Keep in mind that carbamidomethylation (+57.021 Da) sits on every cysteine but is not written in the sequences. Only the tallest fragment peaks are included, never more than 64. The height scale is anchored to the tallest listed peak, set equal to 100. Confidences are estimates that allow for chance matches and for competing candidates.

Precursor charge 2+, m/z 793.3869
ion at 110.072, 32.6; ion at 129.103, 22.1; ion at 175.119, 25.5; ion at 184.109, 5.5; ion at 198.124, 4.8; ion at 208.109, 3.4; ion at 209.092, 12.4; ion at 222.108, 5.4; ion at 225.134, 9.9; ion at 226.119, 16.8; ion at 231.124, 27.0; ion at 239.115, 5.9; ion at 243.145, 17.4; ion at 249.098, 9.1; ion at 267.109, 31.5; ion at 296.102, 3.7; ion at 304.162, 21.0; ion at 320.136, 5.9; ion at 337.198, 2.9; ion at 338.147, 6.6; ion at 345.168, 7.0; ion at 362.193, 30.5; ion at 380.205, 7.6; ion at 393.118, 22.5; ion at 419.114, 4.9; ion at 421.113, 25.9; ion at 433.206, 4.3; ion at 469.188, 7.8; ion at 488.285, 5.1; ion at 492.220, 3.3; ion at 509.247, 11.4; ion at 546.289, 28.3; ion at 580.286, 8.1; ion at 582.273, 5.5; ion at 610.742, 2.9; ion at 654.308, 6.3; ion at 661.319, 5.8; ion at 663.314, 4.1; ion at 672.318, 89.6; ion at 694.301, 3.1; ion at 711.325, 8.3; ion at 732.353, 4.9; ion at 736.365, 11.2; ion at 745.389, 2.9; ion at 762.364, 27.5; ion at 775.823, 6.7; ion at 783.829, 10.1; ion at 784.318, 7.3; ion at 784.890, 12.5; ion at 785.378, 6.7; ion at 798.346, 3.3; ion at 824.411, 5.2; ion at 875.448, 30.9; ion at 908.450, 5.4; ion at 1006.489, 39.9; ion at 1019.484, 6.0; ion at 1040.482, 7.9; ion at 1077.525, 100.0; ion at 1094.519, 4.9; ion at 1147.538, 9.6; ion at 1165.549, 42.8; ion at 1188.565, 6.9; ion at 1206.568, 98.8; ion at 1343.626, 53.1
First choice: NKHEAMITDLEER
Certainty: very high, 99%
Mods: none; Calculated mass: 1584.7566 Da; Backbone bonds with an ion: 12 of 12; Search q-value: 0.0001; Order not shown by the fragments: none
Peak assignments:
y1: 175.119
y2: 304.162
y3: 433.206
y4: 546.289
y5: 661.319
y6: 762.364
y7: 875.448
y8: 1006.489
y9: 1077.525
y10: 1206.568
y11: 1343.626
y11++: 672.318
y12++: 736.365
b2: 243.145
b3: 380.205
b4: 509.247
b5: 580.286
b6: 711.325
b7: 824.411
b9: 1040.482
y10-H2O: 1188.565
y11-H2O++: 663.314
b2-H2O: 225.134
b2-NH3: 226.119
b3-H2O: 362.193
b4-NH3: 492.220
b6-NH3: 694.301
HE-CO internal: 239.115
HE-H2O internal: 249.098
HE internal: 267.109
HEA-H2O internal: 320.136
HEA internal: 338.147
HEAM internal: 469.188
Imm-H: 110.072

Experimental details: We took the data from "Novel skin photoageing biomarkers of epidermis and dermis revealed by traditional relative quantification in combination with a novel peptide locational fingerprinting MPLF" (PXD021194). Origin (species): Homo sapiens. Protease: trypsin. Instrument | Q Exactive.